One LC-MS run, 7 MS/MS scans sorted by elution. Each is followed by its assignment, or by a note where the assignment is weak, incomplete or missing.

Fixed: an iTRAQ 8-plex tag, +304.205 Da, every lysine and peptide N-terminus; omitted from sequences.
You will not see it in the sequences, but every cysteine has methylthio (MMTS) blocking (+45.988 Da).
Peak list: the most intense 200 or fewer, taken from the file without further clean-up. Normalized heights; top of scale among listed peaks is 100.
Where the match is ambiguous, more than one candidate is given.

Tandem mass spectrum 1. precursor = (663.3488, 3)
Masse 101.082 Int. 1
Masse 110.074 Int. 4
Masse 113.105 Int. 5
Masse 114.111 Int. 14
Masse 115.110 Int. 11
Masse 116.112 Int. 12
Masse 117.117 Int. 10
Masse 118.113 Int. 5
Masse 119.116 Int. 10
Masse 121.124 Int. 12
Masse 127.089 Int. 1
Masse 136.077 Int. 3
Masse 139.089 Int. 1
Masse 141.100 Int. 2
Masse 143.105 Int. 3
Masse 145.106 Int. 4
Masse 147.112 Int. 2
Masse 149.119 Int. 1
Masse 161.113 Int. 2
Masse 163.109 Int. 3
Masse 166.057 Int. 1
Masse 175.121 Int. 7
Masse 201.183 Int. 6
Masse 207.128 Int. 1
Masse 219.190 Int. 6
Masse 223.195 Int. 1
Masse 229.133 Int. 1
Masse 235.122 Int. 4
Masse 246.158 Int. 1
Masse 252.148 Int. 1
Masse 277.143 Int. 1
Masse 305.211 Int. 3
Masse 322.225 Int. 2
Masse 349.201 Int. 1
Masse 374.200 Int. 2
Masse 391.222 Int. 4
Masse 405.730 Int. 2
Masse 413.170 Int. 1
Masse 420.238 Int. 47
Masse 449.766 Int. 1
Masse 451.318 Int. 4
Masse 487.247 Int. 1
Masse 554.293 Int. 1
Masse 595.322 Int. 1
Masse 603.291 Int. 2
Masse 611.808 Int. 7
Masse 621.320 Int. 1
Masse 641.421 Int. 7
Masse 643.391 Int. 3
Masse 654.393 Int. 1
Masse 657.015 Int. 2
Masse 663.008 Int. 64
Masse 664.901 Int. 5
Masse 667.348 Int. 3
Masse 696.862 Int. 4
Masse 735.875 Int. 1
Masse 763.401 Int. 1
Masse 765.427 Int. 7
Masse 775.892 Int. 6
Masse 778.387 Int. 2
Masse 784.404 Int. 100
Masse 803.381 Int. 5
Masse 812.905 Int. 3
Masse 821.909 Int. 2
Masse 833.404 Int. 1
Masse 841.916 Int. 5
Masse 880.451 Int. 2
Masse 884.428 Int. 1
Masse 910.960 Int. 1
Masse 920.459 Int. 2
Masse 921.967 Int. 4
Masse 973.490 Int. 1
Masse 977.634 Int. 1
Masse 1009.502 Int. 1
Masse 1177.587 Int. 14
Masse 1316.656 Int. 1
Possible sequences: {"DPHRPAEDVAYSVAR via the M+1 peak": "near certain, 99%"}
Intensity explained: 64% | Bond coverage: 12 of 14 | Observed mass: 1987.025 Da (M+1 peak)
Fragment annotation: y14^2 784.404 | b1 420.238 | reporter ion 114.111 | y11 1177.587 | reporter ion 116.112 | reporter ion 115.110 | reporter ion 117.117 | reporter ion 119.116 | y7 765.427 | y1 175.121 | b8^2 611.808 | y14-NH3^2 775.892 | reporter ion 118.113 | reporter ion 113.105 | b10^2 696.862 | internal-PHR 391.222 | imm(H) 110.074 | imm(Y) 136.077 | y12^2 667.348 | whole tag 305.211 | b12-H2O^2 812.905 | precursor-H2O^3 657.015 | b4^2 405.730 | b8-NH3^2 603.291 | y8 880.451 | b12^2 821.909 | b11^2 778.387 | y2-NH3 229.133 | y13^2 735.875 | y12-NH3 1316.656 | y9 1009.502 | internal-PAED 413.170 | y5 595.322 | b7^2 554.293 | y2 246.158

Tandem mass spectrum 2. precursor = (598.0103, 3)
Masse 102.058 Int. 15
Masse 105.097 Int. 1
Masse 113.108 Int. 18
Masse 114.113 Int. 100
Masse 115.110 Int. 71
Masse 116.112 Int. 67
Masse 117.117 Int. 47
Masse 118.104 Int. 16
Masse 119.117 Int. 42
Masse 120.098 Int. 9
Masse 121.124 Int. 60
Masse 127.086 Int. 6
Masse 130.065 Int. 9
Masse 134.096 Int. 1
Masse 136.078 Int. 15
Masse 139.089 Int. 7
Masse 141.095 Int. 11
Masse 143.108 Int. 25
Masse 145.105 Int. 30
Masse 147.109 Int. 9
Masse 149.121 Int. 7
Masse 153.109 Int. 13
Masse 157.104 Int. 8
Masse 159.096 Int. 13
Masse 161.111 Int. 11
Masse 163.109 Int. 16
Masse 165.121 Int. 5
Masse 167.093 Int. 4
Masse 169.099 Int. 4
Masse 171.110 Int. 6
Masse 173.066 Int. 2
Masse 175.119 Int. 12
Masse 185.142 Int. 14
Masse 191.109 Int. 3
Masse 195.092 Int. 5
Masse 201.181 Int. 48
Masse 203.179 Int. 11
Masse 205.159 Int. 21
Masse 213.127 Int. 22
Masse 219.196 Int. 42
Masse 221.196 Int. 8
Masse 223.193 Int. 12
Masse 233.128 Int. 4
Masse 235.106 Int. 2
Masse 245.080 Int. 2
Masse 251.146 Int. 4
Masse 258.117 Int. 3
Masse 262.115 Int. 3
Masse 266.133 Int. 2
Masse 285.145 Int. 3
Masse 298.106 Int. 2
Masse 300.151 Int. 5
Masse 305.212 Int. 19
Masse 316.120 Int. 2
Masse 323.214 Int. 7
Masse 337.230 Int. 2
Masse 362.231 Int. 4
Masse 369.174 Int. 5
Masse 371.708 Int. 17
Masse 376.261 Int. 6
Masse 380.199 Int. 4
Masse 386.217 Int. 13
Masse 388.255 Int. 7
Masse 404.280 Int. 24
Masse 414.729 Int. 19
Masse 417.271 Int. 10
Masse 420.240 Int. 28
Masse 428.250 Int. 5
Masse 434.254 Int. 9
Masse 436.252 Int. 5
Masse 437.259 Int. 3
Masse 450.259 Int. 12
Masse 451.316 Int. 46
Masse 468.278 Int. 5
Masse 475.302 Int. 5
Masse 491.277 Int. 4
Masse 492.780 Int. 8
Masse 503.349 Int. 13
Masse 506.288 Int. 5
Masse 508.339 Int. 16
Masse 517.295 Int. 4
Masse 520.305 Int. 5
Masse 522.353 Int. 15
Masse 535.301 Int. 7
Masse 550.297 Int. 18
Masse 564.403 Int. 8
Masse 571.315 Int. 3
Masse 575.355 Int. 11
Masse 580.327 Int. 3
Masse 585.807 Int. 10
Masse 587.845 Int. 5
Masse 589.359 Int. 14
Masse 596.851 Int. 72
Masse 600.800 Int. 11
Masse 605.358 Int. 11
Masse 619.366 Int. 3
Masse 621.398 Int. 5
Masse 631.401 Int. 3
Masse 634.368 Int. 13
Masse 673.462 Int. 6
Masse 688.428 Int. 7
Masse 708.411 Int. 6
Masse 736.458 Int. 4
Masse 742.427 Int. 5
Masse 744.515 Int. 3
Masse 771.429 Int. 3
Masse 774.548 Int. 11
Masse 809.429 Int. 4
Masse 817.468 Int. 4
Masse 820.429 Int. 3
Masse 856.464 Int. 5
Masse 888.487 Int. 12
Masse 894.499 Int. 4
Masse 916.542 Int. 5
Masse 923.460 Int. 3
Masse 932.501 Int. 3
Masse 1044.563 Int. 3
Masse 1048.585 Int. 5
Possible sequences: {"NSVHLEDAVAK via the M+1 peak": "near certain, 99%"}
Intensity explained: 36% | Bond coverage: 9 of 10 | Observed mass: 1791.009 Da (M+1 peak)
Fragment annotation: reporter ion 114.113 | reporter ion 115.110 | reporter ion 116.112 | reporter ion 117.117 | y1 451.316 | reporter ion 119.117 | whole tag 305.212 | b7^2 550.297 | reporter ion 113.108 | b4^2 371.708 | reporter ion 118.104 | y2 522.353 | y9-H2O^2 634.368 | b3 605.358 | b8^2 585.807 | b6^2 492.780 | b2 506.288 | b5^2 428.250 | b4 742.427

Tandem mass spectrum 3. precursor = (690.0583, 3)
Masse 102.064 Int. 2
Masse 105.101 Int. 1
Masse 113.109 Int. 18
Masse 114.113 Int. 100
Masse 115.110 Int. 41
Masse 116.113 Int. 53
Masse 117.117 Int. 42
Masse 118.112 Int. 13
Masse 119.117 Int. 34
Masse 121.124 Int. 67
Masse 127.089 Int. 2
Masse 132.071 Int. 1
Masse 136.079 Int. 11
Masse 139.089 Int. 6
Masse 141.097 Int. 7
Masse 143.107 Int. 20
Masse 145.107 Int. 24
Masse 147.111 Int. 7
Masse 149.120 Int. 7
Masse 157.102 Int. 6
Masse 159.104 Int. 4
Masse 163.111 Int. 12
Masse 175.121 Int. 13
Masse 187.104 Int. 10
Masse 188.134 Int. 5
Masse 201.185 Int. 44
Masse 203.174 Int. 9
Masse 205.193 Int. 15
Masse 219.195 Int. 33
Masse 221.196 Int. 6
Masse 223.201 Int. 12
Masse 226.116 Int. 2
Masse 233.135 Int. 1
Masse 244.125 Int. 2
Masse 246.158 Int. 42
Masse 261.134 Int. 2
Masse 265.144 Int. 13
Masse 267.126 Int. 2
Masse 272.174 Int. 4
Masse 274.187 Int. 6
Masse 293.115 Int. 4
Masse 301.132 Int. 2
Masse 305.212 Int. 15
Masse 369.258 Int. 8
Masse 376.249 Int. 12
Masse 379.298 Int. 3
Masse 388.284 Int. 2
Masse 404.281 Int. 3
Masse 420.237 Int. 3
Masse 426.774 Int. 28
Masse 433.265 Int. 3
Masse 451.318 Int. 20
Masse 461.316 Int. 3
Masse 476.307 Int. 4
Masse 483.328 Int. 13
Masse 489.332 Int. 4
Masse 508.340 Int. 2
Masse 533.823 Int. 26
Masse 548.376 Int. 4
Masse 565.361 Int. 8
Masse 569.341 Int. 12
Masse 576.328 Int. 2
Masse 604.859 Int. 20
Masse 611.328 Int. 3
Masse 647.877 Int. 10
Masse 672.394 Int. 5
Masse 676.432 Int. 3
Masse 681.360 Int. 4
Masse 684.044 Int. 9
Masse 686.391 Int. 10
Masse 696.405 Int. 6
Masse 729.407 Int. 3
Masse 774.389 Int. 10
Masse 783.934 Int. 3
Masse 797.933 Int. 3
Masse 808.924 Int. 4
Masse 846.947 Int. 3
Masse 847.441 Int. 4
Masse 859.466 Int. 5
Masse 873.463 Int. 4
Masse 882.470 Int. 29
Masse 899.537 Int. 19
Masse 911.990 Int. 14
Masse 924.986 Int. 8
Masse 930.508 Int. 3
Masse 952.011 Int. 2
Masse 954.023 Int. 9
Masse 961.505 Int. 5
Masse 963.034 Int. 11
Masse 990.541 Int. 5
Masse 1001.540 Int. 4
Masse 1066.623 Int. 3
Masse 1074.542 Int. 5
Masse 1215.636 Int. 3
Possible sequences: {"KDVDAAYMNK via the M+1 peak": "near certain, 99%"}
Intensity explained: 43% | Bond coverage: 9 of 9 | Observed mass: 2067.153 Da (M+1 peak)
Fragment annotation: reporter ion 114.113 | reporter ion 116.113 | reporter ion 117.117 | reporter ion 115.110 | reporter ion 119.117 | b2^2 426.774 | b4^2 533.823 | b6^2 604.859 | y1 451.318 | reporter ion 113.109 | whole tag 305.212 | reporter ion 118.112 | b5^2 569.341 | b7^2 686.391 | b1^2 369.258 | y2 565.361 | y3 696.405 | y4 859.466 | b3^2 476.307 | y6 1001.540 | y8 1215.636 | y5 930.508

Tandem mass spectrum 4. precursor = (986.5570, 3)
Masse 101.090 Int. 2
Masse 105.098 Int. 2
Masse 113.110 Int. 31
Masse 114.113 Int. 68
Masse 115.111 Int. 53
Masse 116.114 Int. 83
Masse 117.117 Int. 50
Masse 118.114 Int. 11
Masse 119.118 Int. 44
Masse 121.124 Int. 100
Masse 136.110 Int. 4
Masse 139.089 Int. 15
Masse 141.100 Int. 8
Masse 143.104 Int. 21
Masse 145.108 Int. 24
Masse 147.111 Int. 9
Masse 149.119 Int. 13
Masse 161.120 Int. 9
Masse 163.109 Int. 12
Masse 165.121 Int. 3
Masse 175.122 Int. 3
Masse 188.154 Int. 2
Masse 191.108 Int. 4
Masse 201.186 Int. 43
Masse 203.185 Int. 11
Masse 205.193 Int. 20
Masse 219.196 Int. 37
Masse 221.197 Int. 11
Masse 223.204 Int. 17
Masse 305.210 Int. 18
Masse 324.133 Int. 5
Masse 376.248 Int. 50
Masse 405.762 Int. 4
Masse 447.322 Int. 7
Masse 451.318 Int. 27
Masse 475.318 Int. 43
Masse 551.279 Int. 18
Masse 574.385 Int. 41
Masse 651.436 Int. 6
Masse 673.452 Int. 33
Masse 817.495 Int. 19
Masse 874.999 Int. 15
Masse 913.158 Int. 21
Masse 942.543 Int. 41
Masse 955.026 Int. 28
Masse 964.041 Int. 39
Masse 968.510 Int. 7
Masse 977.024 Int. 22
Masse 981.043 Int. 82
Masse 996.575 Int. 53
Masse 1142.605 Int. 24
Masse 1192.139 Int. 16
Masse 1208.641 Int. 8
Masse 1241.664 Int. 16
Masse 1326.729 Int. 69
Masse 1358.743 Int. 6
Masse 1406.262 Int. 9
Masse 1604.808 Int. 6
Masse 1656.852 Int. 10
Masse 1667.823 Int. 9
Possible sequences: {"AVVVHADPDDLGKGGHELSK via the M+1 peak": "near certain, 99%"}
Intensity explained: 57% | Bond coverage: 10 of 19 | Observed mass: 2956.649 Da (M+1 peak)
Fragment annotation: reporter ion 116.114 | y13^2 981.043 | reporter ion 114.113 | reporter ion 115.111 | b7 996.575 | reporter ion 117.117 | b1 376.248 | reporter ion 119.118 | b2 475.318 | b3 574.385 | b4 673.452 | reporter ion 113.110 | b13-NH3^2 955.026 | y1 451.318 | y16^2 1142.605 | y10^2 817.495 | whole tag 305.210 | y18^2 1241.664 | y17^2 1192.139 | y11^2 874.999 | reporter ion 118.114 | b9 1208.641 | a2 447.322 | y3 651.436 | b5^2 405.762

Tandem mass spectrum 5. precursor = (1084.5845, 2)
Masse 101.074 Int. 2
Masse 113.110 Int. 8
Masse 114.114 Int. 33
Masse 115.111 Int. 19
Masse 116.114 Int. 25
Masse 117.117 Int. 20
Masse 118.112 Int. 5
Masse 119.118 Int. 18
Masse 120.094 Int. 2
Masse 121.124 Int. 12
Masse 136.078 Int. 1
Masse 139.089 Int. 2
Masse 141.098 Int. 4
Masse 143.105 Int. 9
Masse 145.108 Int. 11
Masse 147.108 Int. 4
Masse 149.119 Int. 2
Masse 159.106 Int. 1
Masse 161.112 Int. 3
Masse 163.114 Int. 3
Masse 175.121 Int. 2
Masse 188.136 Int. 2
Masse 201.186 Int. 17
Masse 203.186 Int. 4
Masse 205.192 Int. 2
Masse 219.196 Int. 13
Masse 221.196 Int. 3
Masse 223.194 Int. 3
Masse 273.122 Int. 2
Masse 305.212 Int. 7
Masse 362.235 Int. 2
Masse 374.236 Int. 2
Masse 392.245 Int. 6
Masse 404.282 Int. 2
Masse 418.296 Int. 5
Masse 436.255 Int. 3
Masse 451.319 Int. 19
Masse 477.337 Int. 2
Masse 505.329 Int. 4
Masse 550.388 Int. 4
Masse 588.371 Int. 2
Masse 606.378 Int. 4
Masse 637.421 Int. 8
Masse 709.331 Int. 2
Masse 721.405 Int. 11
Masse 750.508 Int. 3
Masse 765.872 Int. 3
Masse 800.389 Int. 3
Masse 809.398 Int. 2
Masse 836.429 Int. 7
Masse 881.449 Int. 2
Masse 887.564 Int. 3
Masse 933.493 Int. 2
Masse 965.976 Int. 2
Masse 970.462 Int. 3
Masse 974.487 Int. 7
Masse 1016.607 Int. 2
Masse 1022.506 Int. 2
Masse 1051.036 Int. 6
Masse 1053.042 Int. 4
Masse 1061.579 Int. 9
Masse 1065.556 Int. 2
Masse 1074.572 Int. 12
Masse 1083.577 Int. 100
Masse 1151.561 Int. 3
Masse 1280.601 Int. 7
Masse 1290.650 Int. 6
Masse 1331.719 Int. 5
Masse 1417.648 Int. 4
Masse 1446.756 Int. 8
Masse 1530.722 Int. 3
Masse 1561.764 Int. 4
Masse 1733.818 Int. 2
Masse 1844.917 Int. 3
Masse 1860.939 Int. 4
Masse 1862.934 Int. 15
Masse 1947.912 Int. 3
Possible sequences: {"SLTN[+0.9840]DWEEHLSVK via the M+1 peak": "very likely, 90%"}
Intensity explained: 46% | Bond coverage: 12 of 12 | Observed mass: 2167.154 Da (M+1 peak)
Fragment annotation: reporter ion 114.114 | reporter ion 116.114 | reporter ion 117.117 | reporter ion 115.111 | y1 451.319 | reporter ion 119.118 | b4 721.405 | y9 1446.756 | y3 637.421 | reporter ion 113.110 | b5 836.429 | whole tag 305.212 | b8 1280.601 | b1 392.245 | reporter ion 118.112 | y8 1331.719 | b3 606.378 | b9 1417.648 | b2 505.329 | y2 550.388 | y10 1561.764 | b11-H2O^2 800.389 | y4 750.508 | y5 887.564 | b10 1530.722 | b7 1151.561 | b10^2 765.872 | b9^2 709.331 | y6 1016.607 | b3-H2O 588.371 | a2 477.337 | b11^2 809.398 | b6 1022.506

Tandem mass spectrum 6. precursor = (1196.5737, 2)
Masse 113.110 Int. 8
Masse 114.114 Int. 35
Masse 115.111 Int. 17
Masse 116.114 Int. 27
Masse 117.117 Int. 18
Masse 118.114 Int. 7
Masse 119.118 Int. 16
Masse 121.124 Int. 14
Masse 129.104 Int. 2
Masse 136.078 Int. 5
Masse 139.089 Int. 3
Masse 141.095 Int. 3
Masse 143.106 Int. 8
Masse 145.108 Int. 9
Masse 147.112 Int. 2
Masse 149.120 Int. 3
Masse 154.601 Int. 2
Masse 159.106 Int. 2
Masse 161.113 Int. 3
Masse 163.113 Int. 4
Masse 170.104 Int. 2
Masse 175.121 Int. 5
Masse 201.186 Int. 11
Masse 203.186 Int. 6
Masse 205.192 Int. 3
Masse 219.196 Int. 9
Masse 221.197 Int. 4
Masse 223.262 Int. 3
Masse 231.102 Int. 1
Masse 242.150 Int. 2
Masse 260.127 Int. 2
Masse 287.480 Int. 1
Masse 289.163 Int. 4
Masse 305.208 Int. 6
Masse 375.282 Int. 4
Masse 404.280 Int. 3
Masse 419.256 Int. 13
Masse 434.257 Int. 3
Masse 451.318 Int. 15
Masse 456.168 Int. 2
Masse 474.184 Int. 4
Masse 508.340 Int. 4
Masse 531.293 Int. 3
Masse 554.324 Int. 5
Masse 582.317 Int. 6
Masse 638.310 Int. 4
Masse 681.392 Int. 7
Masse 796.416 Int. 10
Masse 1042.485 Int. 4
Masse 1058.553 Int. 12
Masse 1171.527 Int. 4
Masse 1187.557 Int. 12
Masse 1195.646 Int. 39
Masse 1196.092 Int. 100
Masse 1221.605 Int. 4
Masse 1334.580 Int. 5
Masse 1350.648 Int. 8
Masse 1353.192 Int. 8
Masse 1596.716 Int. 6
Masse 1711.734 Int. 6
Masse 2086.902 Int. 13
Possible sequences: {"NYVDMDEYPVTTELQ[+0.9840]NR": "likely, 80%", "NYVDMDEYPVTTELQN[+0.9840]R": "long shot, 20%"}
Observed mass: 2391.133 Da
Fragment annotation for the leading candidate: reporter ion 114.114 | reporter ion 116.114 | reporter ion 117.117 | reporter ion 115.111 | reporter ion 119.118 | b1 419.256 | precursor-H2O^2 1187.557 | y9 1058.553 | b4 796.416 | reporter ion 113.110 | y11 1350.648 | reporter ion 118.114 | b3 681.392 | b2 582.317 | y14 1711.734 | y13 1596.716 | y1 175.121 | a2 554.324 | b8 1334.580 | imm(Y) 136.078 | b7 1171.527 | b6 1042.485 | y10 1221.605 | y2 289.163 | y4 531.293

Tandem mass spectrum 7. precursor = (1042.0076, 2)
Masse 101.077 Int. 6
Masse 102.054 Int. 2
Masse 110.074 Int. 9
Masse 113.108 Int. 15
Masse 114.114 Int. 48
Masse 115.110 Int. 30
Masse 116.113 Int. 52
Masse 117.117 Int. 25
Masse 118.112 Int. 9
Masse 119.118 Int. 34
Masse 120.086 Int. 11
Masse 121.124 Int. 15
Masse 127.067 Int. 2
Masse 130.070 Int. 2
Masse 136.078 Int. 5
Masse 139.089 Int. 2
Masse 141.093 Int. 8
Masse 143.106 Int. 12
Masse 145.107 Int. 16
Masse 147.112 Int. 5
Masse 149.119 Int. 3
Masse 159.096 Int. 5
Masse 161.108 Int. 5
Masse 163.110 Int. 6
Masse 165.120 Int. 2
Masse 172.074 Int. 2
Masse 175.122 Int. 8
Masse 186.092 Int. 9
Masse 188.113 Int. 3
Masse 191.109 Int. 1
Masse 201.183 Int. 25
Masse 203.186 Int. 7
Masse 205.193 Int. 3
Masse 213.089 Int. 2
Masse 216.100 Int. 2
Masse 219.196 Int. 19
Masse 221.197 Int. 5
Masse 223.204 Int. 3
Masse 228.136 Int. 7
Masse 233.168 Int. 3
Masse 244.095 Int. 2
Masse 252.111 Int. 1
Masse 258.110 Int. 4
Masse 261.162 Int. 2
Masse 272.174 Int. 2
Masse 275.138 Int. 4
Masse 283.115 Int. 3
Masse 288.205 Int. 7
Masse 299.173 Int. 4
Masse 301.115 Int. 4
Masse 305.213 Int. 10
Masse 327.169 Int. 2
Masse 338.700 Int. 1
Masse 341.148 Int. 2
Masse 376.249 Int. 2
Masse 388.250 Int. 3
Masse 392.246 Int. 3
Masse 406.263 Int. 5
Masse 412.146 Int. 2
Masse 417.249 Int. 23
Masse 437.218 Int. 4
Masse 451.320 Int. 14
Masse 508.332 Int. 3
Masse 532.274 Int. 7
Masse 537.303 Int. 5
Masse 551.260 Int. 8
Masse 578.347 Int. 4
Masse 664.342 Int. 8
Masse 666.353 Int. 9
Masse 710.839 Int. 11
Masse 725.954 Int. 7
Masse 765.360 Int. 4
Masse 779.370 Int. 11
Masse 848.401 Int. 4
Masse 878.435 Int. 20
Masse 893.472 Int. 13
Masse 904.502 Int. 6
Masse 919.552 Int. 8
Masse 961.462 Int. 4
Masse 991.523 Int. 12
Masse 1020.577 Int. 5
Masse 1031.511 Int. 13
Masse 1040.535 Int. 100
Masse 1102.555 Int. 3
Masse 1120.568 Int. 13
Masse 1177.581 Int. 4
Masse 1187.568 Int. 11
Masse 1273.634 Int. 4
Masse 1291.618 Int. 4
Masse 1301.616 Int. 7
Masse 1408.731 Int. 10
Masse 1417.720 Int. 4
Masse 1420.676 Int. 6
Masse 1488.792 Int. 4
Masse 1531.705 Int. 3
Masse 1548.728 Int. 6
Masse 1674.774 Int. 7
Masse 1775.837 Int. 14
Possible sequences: {"TMEINPDN[+0.9840]GIM[+15.9949]EELR": "long shot, 30%", "TMEINPDNGIM[+15.9949]EELR via the M+1 peak": "long shot, 30%"}
Observed mass: 2082.001 Da
Fragment annotation for the leading candidate: reporter ion 116.113 | reporter ion 114.114 | reporter ion 119.118 | reporter ion 115.110 | reporter ion 117.117 | y3 417.249 | reporter ion 113.108 | b5 893.472 | whole tag 305.213 | b3 666.353 | reporter ion 118.112 | y1 175.122 | y2 288.205 | b1 406.263 | b2 537.303 | y13-NH3^2 765.360

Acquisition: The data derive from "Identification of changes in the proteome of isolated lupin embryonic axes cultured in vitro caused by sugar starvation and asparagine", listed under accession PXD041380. The study's record names Lupinus albus and Lupinus mutabilis. The study asks how sugar starvation and asparagine feeding change the proteome of lupin embryonic axes, with a focus on lipid breakdown, peroxisomes and autophagy. Embryonic axes of white lupin and Andean lupin were isolated from imbibed seeds and cultured for 96 h in the dark on Heller medium with or without 60 mM sucrose, each with or without 35 mM asparagine. Proteins were compared by multiplexed iTRAQ labelling in three independent experiments. Sample conditions: material: embryonic axes; time: 96 h in vitro culture; medium: Heller medium. Digestion of the proteins employed trypsin. MS/MS acquired on Q Exactive.